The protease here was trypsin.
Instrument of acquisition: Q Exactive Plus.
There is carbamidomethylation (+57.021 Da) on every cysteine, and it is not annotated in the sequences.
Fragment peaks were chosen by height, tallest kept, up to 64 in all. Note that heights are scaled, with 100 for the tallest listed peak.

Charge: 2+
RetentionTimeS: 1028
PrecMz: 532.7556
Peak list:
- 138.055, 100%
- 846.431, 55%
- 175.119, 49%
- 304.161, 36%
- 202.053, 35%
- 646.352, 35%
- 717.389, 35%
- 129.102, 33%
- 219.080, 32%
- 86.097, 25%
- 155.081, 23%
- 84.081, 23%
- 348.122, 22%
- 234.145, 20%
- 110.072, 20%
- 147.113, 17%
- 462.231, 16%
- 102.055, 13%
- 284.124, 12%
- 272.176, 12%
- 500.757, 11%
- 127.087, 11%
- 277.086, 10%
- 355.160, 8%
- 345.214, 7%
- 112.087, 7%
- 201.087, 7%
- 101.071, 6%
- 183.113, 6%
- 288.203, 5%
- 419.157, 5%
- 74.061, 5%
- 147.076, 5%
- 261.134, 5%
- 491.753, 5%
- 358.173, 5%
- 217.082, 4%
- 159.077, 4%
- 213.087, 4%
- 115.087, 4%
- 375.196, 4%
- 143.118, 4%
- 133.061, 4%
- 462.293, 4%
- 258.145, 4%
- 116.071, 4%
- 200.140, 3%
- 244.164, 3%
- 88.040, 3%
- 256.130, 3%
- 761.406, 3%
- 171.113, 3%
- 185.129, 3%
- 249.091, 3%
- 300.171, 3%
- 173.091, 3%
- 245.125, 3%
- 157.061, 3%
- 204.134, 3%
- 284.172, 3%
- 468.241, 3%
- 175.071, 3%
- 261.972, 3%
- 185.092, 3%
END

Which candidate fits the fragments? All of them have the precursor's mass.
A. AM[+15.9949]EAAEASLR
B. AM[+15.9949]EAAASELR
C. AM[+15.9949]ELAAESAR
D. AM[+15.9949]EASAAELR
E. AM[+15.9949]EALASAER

AM[+15.9949]EALASAER (E). The number of matched b and y ions is 8 for A, 8 for B, 6 for C, 8 for D and 10 for E.

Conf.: confident
Assigned peaks: y1 = 175.119; y2 = 304.161; y3 = 375.196; y4 = 462.231; y6 = 646.352; y7 = 717.389; y8 = 846.431; b2 = 219.080; b3 = 348.122; b4 = 419.157; y3-NH3 = 358.173; b2-CH4SO = 155.081; b3-CH4SO = 284.124; b4-CH4SO = 355.160; p-CH4SO++ = 500.757; L/I immonium = 86.097; E immonium = 102.055; R-NH3 immonium = 112.087